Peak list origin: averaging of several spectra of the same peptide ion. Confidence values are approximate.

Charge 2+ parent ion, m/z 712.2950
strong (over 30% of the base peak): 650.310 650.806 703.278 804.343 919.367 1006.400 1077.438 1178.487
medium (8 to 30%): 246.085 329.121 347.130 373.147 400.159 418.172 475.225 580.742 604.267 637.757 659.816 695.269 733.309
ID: MNTASDAEEC(cam)APK
Estimated probability: 0.99
Chemical formula: C55H90N16O24S2 | Explained intensity: 79% | Backbone bonds with an ion: 8 of 12 | Residues whose order the peaks leave open: M1-N2, C10-K13
Fragment annotation:
475.225 y(4)
604.267 y(5)
733.309 y(6)
804.343 y(7)
919.367 y(8)
1006.400 y(9)
1077.438 y(10)
1178.487 y(11)
246.085 b(2)
347.130 b(3)
418.172 b(4)
580.742 y(11)-H2O++
637.757 y(12)-H2O++
329.121 b(3)-H2O
400.159 b(4)-H2O
703.278 precursor-H2O++

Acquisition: The material is from Zea mays. Fragmented by CID.